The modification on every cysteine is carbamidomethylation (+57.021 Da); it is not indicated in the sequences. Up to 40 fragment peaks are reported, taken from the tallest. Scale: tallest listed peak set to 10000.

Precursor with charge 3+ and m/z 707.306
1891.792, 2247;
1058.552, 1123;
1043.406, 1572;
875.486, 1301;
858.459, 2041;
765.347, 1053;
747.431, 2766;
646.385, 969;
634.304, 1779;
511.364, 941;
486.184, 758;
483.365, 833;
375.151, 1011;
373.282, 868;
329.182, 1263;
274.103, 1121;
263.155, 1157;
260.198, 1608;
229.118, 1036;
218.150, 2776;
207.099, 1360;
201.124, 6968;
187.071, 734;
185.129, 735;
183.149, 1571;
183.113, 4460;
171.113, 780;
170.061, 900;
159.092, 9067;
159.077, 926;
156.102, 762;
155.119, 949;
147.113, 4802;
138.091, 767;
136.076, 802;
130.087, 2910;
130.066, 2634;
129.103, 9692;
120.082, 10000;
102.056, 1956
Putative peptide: EVADDMERDFFMSAEEAK
Probability: 90%
Competing matches: -
Formula: C89H134N22O34S2
Calculated mass: 2118.8874 Da
Matched intensity: 55%
Measured neutral mass: 2118.896 Da
Residues the ladder does not order: E1-V2, A3-F11, S13-E16
Peak annotations:
1891.792, 2247 "y16";
1058.552, 1123 "unassigned";
1043.406, 1572 "b9-18";
875.486, 1301 "unassigned";
858.459, 2041 "unassigned";
765.347, 1053 "y7";
747.431, 2766 "unassigned";
646.385, 969 "unassigned";
634.304, 1779 "y6";
511.364, 941 "unassigned";
486.184, 758 "unassigned";
483.365, 833 "unassigned";
375.151, 1011 "unassigned";
373.282, 868 "unassigned";
329.182, 1263 "y3-18";
274.103, 1121 "unassigned";
263.155, 1157 "unassigned";
260.198, 1608 "unassigned";
229.118, 1036 "b2";
218.150, 2776 "y2";
207.099, 1360 "unassigned";
201.124, 6968 "a2";
187.071, 734 "int. AD";
185.129, 735 "unassigned";
183.149, 1571 "unassigned";
183.113, 4460 "unassigned";
171.113, 780 "int. VA";
170.061, 900 "unassigned";
159.092, 9067 "unassigned";
159.077, 926 "int. SA";
156.102, 762 "unassigned";
155.119, 949 "unassigned";
147.113, 4802 "y1";
138.091, 767 "unassigned";
136.076, 802 "unassigned";
130.087, 2910 "y1-17";
130.066, 2634 "unassigned";
129.103, 9692 "y1-18";
120.082, 10000 "Imm-F";
102.056, 1956 "a1"
Probable second peptide in the scan: KVALVGDFNNWQTSADLLK (3+, m/z 707.05): y2 260.198, y3 373.282, b5 511.364, y7 747.431, y8 875.486

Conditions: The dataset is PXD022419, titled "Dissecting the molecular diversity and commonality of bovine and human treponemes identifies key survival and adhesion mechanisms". Experimental condition: material: cell pellet. Digestion enzyme: trypsin. Instrument used: Q Exactive.